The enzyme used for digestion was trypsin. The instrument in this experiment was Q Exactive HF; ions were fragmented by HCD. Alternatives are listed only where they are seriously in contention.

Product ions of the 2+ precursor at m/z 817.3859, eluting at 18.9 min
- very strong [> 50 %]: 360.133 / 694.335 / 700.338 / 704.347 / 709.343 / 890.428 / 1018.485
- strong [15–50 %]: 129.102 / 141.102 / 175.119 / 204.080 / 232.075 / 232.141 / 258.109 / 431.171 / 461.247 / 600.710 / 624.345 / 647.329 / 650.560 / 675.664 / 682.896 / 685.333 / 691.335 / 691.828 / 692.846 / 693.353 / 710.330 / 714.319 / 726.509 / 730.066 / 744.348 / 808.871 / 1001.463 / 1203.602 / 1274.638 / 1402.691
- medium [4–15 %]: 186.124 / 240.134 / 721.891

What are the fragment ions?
{"y1 +R": 175.119, "y2 +G": 232.141, "y4 +TQ": 461.247, "y5 +W": 647.329, "y6 +G": 704.347, "y7 +W": 890.428, "y8 +Q": 1018.485, "y9 +K(cam)": 1203.602, "y10 +A": 1274.638, "y11 +Q": 1402.691, "b2 +C(cam)A": 232.075, "b3 +Q": 360.133, "b4 +A": 431.171, "b6 +K(cam)Q": 744.348, "y8-NH3": 1001.463, "y11-H2O(2+)": 692.846, "a2": 204.080, "p-NH3(2+)": 808.871, "y11-H2O(2+) M+1": 693.353}

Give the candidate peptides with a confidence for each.
C(cam)AQAK(cam)QWGWTQGR - 0.90